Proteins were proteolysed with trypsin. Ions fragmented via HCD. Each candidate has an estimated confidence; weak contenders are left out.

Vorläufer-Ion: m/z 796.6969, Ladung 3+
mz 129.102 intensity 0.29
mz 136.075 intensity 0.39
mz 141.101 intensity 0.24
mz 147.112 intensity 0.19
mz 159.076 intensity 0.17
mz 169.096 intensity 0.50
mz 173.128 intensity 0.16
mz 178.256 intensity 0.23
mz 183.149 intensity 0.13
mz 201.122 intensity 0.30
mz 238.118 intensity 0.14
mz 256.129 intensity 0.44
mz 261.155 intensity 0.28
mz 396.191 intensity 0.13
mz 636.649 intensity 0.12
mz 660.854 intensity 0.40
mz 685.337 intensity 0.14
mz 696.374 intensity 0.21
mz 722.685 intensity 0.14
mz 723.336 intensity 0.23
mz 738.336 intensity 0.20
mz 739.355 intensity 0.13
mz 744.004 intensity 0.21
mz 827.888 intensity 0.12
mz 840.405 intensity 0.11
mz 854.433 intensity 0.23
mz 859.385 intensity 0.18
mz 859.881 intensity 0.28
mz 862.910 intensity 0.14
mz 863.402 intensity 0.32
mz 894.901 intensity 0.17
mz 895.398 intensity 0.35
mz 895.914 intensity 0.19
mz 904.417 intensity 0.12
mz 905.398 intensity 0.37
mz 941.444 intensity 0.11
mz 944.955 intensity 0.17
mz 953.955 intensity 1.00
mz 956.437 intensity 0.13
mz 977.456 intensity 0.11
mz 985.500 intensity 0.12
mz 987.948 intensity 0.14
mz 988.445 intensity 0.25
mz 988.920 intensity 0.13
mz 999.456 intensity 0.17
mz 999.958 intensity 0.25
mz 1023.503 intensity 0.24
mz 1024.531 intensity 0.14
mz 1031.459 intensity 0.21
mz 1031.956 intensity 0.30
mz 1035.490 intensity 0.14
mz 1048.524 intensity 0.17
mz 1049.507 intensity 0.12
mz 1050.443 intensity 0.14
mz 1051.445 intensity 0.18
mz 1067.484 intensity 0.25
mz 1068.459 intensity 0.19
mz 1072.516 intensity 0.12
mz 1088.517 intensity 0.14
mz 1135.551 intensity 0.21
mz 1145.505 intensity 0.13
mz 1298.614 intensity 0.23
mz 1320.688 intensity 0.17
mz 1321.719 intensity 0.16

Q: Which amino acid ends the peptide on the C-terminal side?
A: K, lysine.

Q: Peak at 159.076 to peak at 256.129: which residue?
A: Here the gap is 97.053, a match for proline (P) with its residue mass of 97.053.

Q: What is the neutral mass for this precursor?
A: The value is 2387.069 Da, the product of (m/z − 1.00728) and 3.

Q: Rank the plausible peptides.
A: GTPASWASM(+15.99)NAYSGHSFIM(+15.99)VNK, probability 99%

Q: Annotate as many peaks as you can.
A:
129.102  y(1)-H2O
136.075  Imm-Y
147.112  y(1)
159.076  b(2)
238.118  b(3)-H2O
256.129  b(3)
261.155  y(2)
396.191  b(5)-H2O
685.337  y(12)²⁺
744.004  y(20)³⁺
854.433  y(7)
859.385  y(15)²⁺
859.881  y(15)²⁺ isotope
862.910  y(16)-CH4SO²⁺
894.901  y(16)²⁺
895.398  y(16)²⁺ isotope
987.948  y(17)²⁺
988.445  y(17)²⁺ isotope
999.456  y(18)-CH4SO²⁺
999.958  y(18)-CH4SO²⁺ isotope
1031.459  y(18)²⁺
1031.956  y(18)²⁺ isotope
1048.524  y(9)
1135.551  y(10)
1298.614  y(11)